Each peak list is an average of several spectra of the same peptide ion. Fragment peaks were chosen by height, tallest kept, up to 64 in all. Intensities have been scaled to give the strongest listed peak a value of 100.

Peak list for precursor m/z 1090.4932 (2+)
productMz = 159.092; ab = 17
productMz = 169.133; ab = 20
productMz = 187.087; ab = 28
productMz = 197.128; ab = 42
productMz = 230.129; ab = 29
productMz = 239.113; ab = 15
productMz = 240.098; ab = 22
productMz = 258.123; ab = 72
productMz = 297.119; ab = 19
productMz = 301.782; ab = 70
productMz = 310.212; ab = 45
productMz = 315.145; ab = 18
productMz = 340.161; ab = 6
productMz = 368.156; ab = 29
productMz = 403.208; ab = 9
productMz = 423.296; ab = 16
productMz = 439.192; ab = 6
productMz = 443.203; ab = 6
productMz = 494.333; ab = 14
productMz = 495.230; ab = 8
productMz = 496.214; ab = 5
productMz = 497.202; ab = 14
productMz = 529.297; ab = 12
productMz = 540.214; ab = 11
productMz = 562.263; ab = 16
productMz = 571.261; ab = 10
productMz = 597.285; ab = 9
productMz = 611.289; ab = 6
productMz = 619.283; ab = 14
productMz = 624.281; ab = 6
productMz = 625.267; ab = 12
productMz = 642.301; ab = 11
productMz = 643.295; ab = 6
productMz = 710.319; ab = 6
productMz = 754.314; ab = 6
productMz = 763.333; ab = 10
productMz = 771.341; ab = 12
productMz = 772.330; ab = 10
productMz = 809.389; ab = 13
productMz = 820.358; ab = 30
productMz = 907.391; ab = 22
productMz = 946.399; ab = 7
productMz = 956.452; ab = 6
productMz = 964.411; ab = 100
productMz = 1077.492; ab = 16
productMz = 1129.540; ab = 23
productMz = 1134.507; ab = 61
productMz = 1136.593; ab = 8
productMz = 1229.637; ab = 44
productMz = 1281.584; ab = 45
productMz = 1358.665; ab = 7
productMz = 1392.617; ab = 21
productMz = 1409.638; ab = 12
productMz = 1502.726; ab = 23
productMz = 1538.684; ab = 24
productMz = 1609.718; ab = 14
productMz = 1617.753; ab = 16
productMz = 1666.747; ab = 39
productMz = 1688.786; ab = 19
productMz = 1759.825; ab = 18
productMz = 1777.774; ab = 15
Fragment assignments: 159.09 [immonium W], 230.13 [a_2], 258.12 [b_2], 315.15 [internal WQ], 443.20 [internal WQQ], 562.26 [y_5], 571.26 [b_5], 619.28 [y_6], 624.28 [b_6-H2O], 625.27 [b_6-NH3], 642.30 [b_6], 643.30 [b_6 M+1], 754.31 [b_7-NH3], 763.33 [y_8], 771.34 [b_7], 820.36 [y_9], 907.39 [y_10], 946.40 [y_11-H2O], 964.41 [y_11], 1077.49 [y_12], 1134.51 [y_13], 1281.58 [y_14], 1392.62 [y_15-NH3], 1409.64 [y_15], 1538.68 [y_16], 1609.72 [y_17], 1666.75 [y_18], 1777.77 [y_19-NH3]
Ranking: {"AWQQGAEQFGIGSGGSGHVSGY": "very high, 99%"}
Chemical formula: C95H134N28O32
Organism: Escherichia coli
Residues whose order the peaks leave open: A1-W2, G15-S16, H18-Y22

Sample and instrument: Taxonomy: Escherichia coli. Fragmentation used: HCD.